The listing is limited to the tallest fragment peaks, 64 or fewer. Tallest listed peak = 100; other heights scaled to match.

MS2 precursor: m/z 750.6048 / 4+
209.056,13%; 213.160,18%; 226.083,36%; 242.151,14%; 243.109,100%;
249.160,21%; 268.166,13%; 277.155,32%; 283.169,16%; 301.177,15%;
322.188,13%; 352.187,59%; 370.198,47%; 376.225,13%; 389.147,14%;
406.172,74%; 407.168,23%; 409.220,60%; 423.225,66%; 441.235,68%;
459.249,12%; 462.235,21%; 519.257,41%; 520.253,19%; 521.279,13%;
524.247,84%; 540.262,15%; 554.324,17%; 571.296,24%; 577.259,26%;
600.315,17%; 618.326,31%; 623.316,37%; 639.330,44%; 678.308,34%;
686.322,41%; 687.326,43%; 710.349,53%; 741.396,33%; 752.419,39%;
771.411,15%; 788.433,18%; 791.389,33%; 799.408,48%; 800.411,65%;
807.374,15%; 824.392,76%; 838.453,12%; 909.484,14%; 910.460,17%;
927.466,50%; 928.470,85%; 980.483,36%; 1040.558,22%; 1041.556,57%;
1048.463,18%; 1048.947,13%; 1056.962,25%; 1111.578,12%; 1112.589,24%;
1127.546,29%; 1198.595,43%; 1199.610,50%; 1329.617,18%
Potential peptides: {"ALTITAYYDEYYNQQNSGILTDATDR": "toss-up, 60%"}
Precursor neutral mass: 2998.390 Da
Peaks accounted for: 678.31 [y6]; 791.39 [y7]; 577.26 [y5]; 462.24 [y4]; 268.17 [b3-H2O]

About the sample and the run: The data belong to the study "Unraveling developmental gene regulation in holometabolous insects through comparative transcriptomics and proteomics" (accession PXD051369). The biological material was derived from Bombyx mori. Sample conditions: material: whole animal; time: egg, freshly laid (white); stage: egg. Proteolysis: trypsin. The mass spectrometer used was Orbitrap Exploris 480, with HCD as the fragmentation method.